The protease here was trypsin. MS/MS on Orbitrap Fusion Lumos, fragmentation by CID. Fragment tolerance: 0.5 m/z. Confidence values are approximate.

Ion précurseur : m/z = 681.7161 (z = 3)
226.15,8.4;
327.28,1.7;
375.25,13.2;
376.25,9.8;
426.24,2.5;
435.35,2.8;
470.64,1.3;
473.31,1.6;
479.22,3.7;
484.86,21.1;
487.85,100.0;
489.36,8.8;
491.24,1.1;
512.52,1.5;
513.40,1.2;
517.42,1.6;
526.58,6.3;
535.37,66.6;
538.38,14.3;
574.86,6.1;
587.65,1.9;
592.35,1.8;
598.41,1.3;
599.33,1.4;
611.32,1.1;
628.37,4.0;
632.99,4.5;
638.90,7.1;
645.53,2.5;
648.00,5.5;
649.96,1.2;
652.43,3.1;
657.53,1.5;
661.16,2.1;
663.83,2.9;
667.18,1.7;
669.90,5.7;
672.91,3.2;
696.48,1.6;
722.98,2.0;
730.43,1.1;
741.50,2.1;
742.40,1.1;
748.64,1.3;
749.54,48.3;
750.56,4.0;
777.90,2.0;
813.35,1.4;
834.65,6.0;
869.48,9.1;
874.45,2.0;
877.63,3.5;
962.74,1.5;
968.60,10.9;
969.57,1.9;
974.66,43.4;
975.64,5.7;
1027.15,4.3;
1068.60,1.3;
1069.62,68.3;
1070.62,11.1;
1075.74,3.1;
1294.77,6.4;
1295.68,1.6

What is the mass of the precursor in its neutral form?
Result 2042.126 Da; calc: (m/z − 1.00728) × 3.

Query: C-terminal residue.
The residue is lysine (K).

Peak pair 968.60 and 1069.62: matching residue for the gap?
The spacing comes out at 101.02. That corresponds to threonine (T), residue mass 101.05.

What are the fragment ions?
y2 +LK(+229.16) 489.36, y3 +Y 652.43, y4 +P 749.54, y4^2 375.25, y5 +Q 877.63, y6 +P 974.66, y6^2 487.85, y7 +T 1075.74, y7^2 538.38, b6 869.48, b7 +V 968.60, b7^2 484.86, b8 +T 1069.62, b8^2 535.37, b10 +PQ 1294.77, b10^2 648.00, b12^2 +PY 777.90, b13^2 +L 834.65, b9-18^2 574.86, b10-18^2 638.90, y4+i 750.56, b7+i 969.57, y6+i 975.64, b8+i 1070.62, b10+i 1295.68

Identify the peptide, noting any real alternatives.
- (+229.16)-YAFGSNVTPQPYLK(+229.16) (confident)